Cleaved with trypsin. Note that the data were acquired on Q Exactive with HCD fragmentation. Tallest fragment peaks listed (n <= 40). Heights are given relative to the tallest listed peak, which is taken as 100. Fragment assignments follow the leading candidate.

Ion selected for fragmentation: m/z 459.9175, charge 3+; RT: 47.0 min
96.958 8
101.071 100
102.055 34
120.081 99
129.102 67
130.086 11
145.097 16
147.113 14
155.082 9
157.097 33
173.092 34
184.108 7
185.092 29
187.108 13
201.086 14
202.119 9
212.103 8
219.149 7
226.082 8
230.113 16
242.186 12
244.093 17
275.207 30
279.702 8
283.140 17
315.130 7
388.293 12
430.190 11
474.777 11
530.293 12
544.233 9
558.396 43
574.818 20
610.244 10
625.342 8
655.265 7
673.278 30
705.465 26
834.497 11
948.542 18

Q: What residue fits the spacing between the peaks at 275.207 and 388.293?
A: Measured gap 113.086 versus residue mass 113.084: a match to leucine or isoleucine (L/I).

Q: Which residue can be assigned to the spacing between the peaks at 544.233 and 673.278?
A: The interval measures 129.045 and matches glutamate (E), residue mass 129.043.

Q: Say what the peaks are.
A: 147.113 y(1); 275.207 y(2); 388.293 y(3); 558.396 y(5); 279.702 y(5)++; 705.465 y(6); 948.542 y(8); 474.777 y(8)++; 574.818 y(10)++; 625.342 y(11)++; 230.113 b(2); 430.190 b(4); 544.233 b(5); 673.278 b(6); 129.102 y(1)-H2O; 130.086 y(1)-NH3; 530.293 y(9)-H2O++; 212.103 b(2)-H2O; 283.140 b(3)-H2O; 655.265 b(6)-H2O; 101.071 a(1); 202.119 a(2); 145.097 int TA-CO; 155.082 int TA-H2O; 173.092 int TA; 201.086 int AE; 226.082 int EN-H2O; 242.186 int LK; 244.093 int EN; 315.130 int AEN; 102.055 Imm-E; 120.081 Imm-F

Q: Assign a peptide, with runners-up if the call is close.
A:
* (cam)-ATAENEFVALKK, 90%

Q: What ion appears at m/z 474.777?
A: m/z 474.777 is identified as y(8)++, representing the last 8 residues (NEFVALKK), charge 2+.

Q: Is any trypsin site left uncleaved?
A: Cleavage was missed after K11, for a total of 1.

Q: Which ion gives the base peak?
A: m/z 101.071 = a(1); the first residue (A), charge 1+, minus CO.